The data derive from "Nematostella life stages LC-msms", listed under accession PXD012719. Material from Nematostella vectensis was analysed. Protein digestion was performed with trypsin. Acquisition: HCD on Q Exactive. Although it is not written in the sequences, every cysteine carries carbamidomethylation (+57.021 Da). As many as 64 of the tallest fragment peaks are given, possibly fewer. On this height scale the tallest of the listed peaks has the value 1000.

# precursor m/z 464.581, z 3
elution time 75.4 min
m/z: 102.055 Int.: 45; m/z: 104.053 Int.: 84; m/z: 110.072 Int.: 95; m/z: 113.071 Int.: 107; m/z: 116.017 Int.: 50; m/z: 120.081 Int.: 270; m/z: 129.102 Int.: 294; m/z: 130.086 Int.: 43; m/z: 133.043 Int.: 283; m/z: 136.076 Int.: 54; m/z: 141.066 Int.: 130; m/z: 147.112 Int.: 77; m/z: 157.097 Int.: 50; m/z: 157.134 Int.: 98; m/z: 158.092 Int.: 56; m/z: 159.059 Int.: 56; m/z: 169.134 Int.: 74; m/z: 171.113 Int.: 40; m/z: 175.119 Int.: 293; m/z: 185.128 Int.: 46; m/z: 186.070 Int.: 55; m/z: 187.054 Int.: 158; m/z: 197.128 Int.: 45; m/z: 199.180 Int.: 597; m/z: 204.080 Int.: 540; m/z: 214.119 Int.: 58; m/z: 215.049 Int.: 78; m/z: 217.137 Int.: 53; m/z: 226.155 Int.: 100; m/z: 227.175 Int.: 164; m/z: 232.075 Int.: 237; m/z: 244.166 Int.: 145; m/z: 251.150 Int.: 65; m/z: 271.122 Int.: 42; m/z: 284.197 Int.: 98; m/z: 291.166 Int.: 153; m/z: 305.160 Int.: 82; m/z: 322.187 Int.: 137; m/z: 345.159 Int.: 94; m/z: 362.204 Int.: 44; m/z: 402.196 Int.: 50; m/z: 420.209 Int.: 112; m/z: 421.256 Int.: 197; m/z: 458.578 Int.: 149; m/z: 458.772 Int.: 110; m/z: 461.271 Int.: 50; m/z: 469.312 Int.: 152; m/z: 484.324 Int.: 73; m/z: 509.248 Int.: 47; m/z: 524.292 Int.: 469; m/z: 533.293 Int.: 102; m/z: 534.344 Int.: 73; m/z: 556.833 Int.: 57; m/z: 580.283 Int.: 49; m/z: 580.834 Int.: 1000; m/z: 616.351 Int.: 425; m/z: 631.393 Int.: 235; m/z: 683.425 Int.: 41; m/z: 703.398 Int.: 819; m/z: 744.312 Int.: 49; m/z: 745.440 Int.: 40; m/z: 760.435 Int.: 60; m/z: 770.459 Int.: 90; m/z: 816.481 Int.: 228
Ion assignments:
imm E: 102.055
imm M: 104.053
imm F: 120.081
a1: 133.043
internal AI-CO: 157.134
y1-NH3: 158.092
y1: 175.119
internal AI: 185.128
a2: 204.080
b2: 232.075
y2-NH3: 305.160
y2: 322.187
b3: 345.159
y3: 421.256
prec-H2O+++: 458.578
y7++: 458.772
y8++: 524.292
y4: 534.344
y9++: 580.834
y10++: 616.351
y5: 631.393
b6-NH3: 744.312
y6: 760.435
Possible sequences:
- CAIMREPLVFR (99%)
Modifications: only the fixed ones | Explained intensity: 51% | Bonds covered: 10 of 10 | Protein match: Serpin domain-containing protein (NEMVEDRAFT_v1g122048, A7SKW7) | Protein positions: 336-346 | Organism: Nematostella vectensis | Residues the ladder does not order: none